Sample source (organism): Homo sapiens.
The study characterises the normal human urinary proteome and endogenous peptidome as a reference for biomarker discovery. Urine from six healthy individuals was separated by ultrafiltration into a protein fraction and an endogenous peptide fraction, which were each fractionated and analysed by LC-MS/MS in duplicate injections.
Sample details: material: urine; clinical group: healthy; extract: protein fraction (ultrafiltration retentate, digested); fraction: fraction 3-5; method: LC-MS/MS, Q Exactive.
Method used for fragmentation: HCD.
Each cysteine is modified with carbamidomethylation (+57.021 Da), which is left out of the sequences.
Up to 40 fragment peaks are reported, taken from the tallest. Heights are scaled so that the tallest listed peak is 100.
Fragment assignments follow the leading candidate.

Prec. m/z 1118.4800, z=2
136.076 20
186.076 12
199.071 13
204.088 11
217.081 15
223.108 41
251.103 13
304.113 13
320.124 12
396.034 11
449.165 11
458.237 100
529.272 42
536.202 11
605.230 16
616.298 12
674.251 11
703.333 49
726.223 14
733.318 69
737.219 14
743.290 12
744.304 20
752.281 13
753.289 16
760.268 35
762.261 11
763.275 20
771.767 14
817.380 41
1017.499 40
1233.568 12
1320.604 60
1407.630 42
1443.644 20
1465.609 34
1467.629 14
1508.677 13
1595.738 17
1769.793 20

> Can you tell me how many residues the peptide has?
Residues: 22.

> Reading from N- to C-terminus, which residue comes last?
Glutamate [E].

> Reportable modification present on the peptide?
The answer is no.

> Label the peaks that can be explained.
imm Y: 136.076
SE-H2O internal: 199.071
SE internal: 217.081
a2+: 223.108
b2+: 251.103
SES internal: 304.113
b3-H2O+: 320.124
b4-H2O+: 449.165
y4+: 458.237
y5+: 529.272
b5-H2O+: 536.202
y6+: 616.298
y7+: 703.333
y8+: 817.380
y10+: 1017.499
y12+: 1233.568
y13+: 1320.604
y14+: 1407.630
y15+: 1508.677
y16+: 1595.738
y18+: 1769.793

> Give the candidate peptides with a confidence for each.
SYSESSSTSSSESLNSSAPRGE
Estimated confidence: confident, 99%

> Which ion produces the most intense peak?
That peak, m/z 458.237, is y4+: the last 4 residues (PRGE), charge 1+.